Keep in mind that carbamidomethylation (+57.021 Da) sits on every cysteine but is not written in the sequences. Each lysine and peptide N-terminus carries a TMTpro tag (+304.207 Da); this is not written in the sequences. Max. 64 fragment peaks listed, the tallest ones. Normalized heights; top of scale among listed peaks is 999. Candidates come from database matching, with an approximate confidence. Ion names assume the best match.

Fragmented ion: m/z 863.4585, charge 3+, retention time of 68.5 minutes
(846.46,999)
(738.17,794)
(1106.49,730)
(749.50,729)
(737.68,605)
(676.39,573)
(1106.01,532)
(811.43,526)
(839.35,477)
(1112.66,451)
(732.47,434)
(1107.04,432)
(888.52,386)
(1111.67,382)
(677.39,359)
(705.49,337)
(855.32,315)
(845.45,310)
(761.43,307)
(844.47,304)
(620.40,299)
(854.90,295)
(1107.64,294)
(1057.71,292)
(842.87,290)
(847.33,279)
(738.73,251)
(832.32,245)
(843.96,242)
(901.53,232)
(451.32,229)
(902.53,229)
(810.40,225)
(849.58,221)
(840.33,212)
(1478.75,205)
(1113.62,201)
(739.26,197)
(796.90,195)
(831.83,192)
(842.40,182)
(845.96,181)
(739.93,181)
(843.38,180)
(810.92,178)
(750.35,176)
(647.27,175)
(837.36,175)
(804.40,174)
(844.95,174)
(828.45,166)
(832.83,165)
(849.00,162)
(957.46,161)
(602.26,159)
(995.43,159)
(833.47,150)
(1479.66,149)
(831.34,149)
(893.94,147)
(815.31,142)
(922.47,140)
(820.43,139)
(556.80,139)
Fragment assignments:
451.32,y9^2
602.26,b3-H2O
620.40,b3 or y12^2
676.39,y6
804.40,b5
844.47,y8
901.53,y9
957.46,b18^2
1111.67,y11
Putative peptide: VSEPSGDSSAAGQPLGPAPPPPIR
Confidence in the match: 0.90
Modifications: only the fixed ones; Monoisotopic mass: 2587.3567 Da; Mass error: -1.2 ppm; Bonds covered: 5 of 23; From protein: Tonsoku-like protein (TONSL, Q96HA7); Location: 911-934; Taxon: Homo sapiens

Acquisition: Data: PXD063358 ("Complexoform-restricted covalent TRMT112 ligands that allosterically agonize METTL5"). The sample comes from Homo sapiens. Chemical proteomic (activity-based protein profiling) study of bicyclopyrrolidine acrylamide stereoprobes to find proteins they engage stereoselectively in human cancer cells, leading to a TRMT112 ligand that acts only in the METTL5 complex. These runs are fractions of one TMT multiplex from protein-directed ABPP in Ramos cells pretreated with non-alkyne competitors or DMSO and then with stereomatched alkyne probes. Conditions of this sample: strain: Ramos; material: cells; extract: streptavidin enrichment of probe-labelled proteins (protein-directed ABPP); method: TMT multiplex, MS3, Orbitrap; multiplexed conditions: DMSO or competitors FWG-1A, FWG-1B, FWG-2A, FWG-2B (50 µM, 3 h) followed by alkyne probes FWG-3A, FWG-3B, FWG-4A, FWG-4B (10 µM, 1 h); fraction: 05. Cleavage enzyme: trypsin. Acquired with CID fragmentation. Fragment masses are of low resolution, good to about 0.5 m/z.